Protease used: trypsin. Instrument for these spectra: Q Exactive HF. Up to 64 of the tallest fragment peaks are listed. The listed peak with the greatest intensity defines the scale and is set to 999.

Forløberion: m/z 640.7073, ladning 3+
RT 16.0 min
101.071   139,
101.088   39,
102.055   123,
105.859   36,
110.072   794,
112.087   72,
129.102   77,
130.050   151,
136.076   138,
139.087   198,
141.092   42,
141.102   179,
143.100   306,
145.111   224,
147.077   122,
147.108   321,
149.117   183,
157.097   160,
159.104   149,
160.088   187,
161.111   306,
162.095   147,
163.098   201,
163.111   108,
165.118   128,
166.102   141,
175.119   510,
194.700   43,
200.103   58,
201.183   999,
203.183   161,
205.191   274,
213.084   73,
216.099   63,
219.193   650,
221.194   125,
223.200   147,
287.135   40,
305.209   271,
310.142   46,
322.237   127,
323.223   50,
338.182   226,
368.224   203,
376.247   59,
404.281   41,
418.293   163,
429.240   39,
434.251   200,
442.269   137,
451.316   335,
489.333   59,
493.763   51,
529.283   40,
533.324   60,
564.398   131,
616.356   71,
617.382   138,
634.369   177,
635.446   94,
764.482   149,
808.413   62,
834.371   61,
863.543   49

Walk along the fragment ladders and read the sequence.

For the precursor at m/z 640.7073 in charge state 3+, the neutral mass is 1919.100 Da.

y ladder, starting at 19.018 for water plus a proton, read from the C-terminus:
y1 451.316: +432.298 = K(+304.21)
y2 564.398: +113.082 = L/I
y3 635.446: +71.048 = A
y4 764.482: +129.036 = E
y5 863.543: +99.061 = V
Whole peptide (MH+) minus the last y ion: 1056.56 = a gap of unknown composition

With a proton (1.007) as the starting point, the b ladder from the N-terminus reads:
b1 434.251: +433.244 = E with the terminal +304.21
b2 533.324: +99.073 = V
b3 634.369: +101.045 = T

Joining the ladders at b 634.369 and y 863.543: 423.20 = a gap of unknown composition

Combined: (+304.21)-EVT[423.20]VEALK(+304.21). These steps give only the mass of each gap. Each L may be isoleucine.

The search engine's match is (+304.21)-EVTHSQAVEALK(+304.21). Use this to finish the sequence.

423.20: HSQA, 423.187 by calculation
Calculated mass 1919.094 Da; observed 1919.100 Da.

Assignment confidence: confident
Peak labels:
| m/z | ion |
|---|---|
| 451.32 | y1 |
| 564.40 | y2 |
| 635.45 | y3 |
| 764.48 | y4 |
| 863.54 | y5 |
| 434.25 | b1 |
| 533.32 | b2 |
| 634.37 | b3 |
| 493.76 | b6 2+ |
| 529.28 | b7 2+ |
| 616.36 | b3-H2O |
| 101.07 | immonium Q |
| 102.06 | immonium E |
| 110.07 | immonium H |